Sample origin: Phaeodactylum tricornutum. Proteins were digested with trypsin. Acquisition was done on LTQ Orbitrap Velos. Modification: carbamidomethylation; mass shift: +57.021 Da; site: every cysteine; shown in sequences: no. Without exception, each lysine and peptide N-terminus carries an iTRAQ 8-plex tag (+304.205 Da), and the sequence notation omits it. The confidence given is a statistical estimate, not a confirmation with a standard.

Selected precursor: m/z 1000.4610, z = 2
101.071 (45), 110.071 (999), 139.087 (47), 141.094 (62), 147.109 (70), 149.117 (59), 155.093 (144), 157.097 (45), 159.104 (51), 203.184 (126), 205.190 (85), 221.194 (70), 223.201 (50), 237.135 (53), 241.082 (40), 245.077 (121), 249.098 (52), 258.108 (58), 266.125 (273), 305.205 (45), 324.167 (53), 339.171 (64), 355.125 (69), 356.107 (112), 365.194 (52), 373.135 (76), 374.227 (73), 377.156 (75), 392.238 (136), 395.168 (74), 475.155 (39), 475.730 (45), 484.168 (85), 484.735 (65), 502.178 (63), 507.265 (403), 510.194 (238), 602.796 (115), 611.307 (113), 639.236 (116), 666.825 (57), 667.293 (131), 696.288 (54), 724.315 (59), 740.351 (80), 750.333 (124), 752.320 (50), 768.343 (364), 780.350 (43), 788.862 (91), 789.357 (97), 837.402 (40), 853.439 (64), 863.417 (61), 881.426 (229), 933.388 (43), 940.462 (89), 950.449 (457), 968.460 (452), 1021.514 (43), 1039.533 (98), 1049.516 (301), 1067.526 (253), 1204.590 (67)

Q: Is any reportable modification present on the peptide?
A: No reportable modification.

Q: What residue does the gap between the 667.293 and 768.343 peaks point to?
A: Measured gap 101.050 versus residue mass 101.048: a match to threonine (T).

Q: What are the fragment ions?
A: 933.39 [y7], 392.24 [b1 +S], 507.27 [b2 +D], 667.29 [b3 +C], 768.34 [b4 +T], 881.43 [b5 +I], 968.46 [b6 +S], 1067.53 [b7 +V], 1204.59 [b8 +H], 602.80 [b8^2+], 666.83 [b9^2+ +Q], 788.86 [b11^2+ +ED], 750.33 [b4-H2O], 863.42 [b5-H2O], 950.45 [b6-H2O], 1049.52 [b7-H2O], 780.35 [b11-NH3^2+], 740.35 [a4], 940.46 [a6], 1039.53 [a7], 237.14 [int. VH], 245.08 [int. ED], 258.11 [int. QE], 266.13 [int. HQ], 324.17 [int. SVH], 355.13 [int. QED-H2O], 373.14 [int. QED], 502.18 [int. QEDE], 510.19 [int. HQED], 101.07 [immonium Q], 110.07 [immonium H], 789.36 [b11^2+ 13C]

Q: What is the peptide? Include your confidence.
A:
1) SDCTISVHQEDELY | 99%

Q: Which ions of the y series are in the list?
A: y7.